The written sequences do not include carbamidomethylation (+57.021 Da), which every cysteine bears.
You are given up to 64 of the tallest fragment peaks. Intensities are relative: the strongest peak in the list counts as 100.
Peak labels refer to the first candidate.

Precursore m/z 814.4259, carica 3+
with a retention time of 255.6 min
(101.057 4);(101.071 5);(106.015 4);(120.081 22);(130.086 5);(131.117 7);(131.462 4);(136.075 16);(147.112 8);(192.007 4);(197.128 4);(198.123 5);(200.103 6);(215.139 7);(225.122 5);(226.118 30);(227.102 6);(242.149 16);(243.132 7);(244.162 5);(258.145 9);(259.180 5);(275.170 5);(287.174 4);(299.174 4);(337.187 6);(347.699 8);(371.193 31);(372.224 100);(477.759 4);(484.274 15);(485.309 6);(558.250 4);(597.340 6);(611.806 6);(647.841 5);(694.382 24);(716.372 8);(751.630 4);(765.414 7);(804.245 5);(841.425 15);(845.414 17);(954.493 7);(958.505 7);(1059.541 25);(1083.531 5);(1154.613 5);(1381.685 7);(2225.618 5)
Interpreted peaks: 147.112 [y1 +K]; 275.170 [y2 +Q]; 372.224 [y3 +P]; 485.309 [y4 +I]; 716.372 [y6 +CA]; 845.414 [y7 +E]; 958.505 [y8 +L]; 1059.541 [y9 +T]; 242.149 [b2 +IQ]; 371.193 [b3 +E]; 484.274 [b4 +I]; 841.425 [b7 +IED]; 1154.613 [b10 +LEA]; 130.086 [y1-17]; 258.145 [y2-17]; 225.122 [b2-17]; 197.128 [internal-TL-18]; 198.123 [internal-PQ-28]; 200.103 [internal-AQ]; 215.139 [internal-TL]; 226.118 [internal-PQ]; 243.132 [internal-EI]; 101.071 [immonium Q]
Hits:
#1 IQEIIEDLEAQVTLECAIPQK via the M+1 peak | 0.90
Modifications: only the fixed ones
Calculated monoisotopic mass: 2439.2567 Da
Intensity explained: 64%
Cleavages seen: 13 of 20
Protein: Vigilin (HDLBP, Q00341)
Position in protein: 863-883
Protein's organism: Homo sapiens
Precursor neutral mass: 2440.256 Da (M+1 peak)
Stretches of unproven order: I1-Q2, I5-D7, L8-A10, Q11-V12, C16-A17

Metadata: Species sampled: Homo sapiens. Proteolysis was carried out with trypsin. Frag. method: HCD.